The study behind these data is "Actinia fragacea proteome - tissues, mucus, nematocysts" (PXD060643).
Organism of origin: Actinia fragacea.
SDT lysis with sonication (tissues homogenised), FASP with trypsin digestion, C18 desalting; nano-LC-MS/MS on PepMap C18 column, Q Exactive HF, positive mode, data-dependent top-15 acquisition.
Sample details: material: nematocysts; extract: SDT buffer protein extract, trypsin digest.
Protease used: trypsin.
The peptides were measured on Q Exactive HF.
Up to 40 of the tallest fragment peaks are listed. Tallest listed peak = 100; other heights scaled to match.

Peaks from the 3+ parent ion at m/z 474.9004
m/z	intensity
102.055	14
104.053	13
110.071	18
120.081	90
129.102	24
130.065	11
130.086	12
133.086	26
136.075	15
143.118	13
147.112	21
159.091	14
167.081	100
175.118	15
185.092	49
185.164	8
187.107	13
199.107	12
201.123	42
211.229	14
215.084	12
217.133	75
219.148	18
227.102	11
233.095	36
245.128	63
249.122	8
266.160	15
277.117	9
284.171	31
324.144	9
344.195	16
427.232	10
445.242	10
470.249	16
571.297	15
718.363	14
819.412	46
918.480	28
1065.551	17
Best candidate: EMPFVTFTWHK (prob. 0.99)
PTMs: none
Calculated mass: 1421.6802 Da
Mass error: -0.6 ppm
Matched intensity: 46%
Backbone bonds with an ion: 8 of 10
Order not shown by the fragments: E1-P3
Identified fragments:
102.055: a1
104.053: Imm-M
110.071: Imm-H
120.081: Imm-F
129.102: y1-H2O
130.086: y1-NH3
147.112: y1
159.091: Imm-W
233.095: a2
266.160: y2-H2O
284.171: y2
344.195: int PFV
445.242: int PFVT
470.249: y3
571.297: y4
718.363: y5
819.412: y6
918.480: y7
1065.551: y8